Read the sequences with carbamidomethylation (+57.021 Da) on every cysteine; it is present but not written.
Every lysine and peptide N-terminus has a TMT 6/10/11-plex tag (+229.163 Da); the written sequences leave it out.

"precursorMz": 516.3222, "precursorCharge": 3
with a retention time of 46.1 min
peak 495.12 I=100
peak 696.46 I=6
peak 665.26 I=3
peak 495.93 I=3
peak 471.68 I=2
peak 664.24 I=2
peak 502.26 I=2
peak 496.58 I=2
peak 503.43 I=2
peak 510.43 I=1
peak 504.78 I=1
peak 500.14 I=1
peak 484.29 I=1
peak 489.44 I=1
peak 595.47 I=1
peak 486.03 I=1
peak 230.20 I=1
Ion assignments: -
Top candidate: ALGVNAM(+15.99)LRK (60%)

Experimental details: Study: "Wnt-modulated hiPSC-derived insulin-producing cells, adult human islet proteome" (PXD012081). Sampled organism(s): Homo sapiens. Conditions of this sample: run type: fraction series; material: hiPSC-derived pancreatic endocrine cells and adult pancreatic islets (mixed in TMT pool); extract: basic pH reversed-phase peptide fraction. Protein cleavage by trypsin. The instrument in this experiment was Orbitrap Fusion; ions were fragmented by CID. Fragment masses are of low resolution, good to about 0.5 m/z.